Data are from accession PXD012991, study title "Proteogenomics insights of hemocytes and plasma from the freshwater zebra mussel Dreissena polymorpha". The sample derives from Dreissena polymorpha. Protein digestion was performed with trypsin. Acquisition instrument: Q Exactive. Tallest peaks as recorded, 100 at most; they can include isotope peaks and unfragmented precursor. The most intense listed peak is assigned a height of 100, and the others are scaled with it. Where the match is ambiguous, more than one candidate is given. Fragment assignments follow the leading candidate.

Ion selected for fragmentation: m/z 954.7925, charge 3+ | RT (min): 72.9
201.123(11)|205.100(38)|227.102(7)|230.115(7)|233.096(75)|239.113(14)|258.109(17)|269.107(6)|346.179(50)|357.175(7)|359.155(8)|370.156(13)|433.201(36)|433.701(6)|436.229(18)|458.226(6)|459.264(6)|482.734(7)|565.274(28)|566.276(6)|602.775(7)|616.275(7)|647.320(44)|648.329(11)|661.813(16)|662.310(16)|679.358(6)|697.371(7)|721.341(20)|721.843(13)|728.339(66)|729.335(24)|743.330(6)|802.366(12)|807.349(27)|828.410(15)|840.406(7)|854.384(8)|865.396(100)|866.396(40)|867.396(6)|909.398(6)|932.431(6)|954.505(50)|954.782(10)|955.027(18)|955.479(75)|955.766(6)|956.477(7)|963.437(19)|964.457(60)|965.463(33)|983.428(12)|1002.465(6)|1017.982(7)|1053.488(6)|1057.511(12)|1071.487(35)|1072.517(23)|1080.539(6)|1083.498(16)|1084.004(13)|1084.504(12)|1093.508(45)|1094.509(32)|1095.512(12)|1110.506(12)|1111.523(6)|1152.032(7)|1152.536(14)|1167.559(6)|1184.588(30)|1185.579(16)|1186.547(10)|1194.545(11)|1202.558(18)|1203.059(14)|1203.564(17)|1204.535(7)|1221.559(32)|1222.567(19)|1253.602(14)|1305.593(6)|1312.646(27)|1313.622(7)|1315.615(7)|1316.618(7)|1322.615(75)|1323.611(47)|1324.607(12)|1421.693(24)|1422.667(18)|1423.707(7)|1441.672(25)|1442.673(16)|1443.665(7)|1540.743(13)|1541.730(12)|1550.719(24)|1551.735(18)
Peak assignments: 436.229 -> y(3), 565.274 -> y(4), 728.339 -> y(5), 865.396 -> y(6), 433.201 -> y(6)²⁺, 964.457 -> y(7), 482.734 -> y(7)²⁺, 1093.508 -> y(8), 1221.559 -> y(9), 1322.615 -> y(10), 661.813 -> y(10)²⁺, 1421.693 -> y(11), 1550.719 -> y(12), 1017.982 -> y(16)²⁺, 1083.498 -> y(17)²⁺, 1152.032 -> y(18)²⁺, 1202.558 -> y(19)²⁺, 1315.615 -> y(21)²⁺, 233.096 -> b(2), 346.179 -> b(3), 459.264 -> b(4), 697.371 -> b(6), 828.410 -> b(7), 1071.487 -> b(9), 1184.588 -> b(10), 1312.646 -> b(11), 1441.672 -> b(12), 721.341 -> b(12)²⁺, 1540.743 -> b(13), 1204.535 -> y(9)-NH3, 602.775 -> y(9)-NH3²⁺, 1305.593 -> y(10)-NH3, 679.358 -> b(6)-H2O, 1053.488 -> b(9)-H2O, 1167.559 -> b(10)-NH3, 205.100 -> a(2), 201.123 -> int VT, 230.115 -> int TQ, 239.113 -> int TH, 258.109 -> int QE, 269.107 -> int HM, 357.175 -> int QDL, 359.155 -> int TQE, 370.156 -> int THM, 458.226 -> int QEVT, 433.701 -> y(6)²⁺ 13C, 566.276 -> y(4) 13C, 662.310 -> y(10)²⁺ 13C, 721.843 -> b(12)²⁺ 13C, 866.396 -> y(6) 13C, 867.396 -> y(6) 13C2, 965.463 -> y(7) 13C, 1084.004 -> y(17)²⁺ 13C, 1084.504 -> y(17)²⁺ 13C2, 1094.509 -> y(8) 13C, 1095.512 -> y(8) 13C2, 1152.536 -> y(18)²⁺ 13C, 1203.059 -> y(19)²⁺ 13C, 1203.564 -> y(19)²⁺ 13C2, 1222.567 -> y(9) 13C, 1323.611 -> y(10) 13C, 1324.607 -> y(10) 13C2, 1442.673 -> b(12) 13C, 1443.665 -> b(12) 13C2, 1551.735 -> y(12) 13C
Best match: TMLITHMQDLQEVTQEVHYENFR 99%
PTMs: none
Molecular formula: C124H192N34O40S2
Calculated monoisotopic mass: 2861.3476 Da
Backbone bonds with an ion: 18 of 22
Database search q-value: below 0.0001
Taxon: Dreissena polymorpha
Measured neutral mass: 2861.356 Da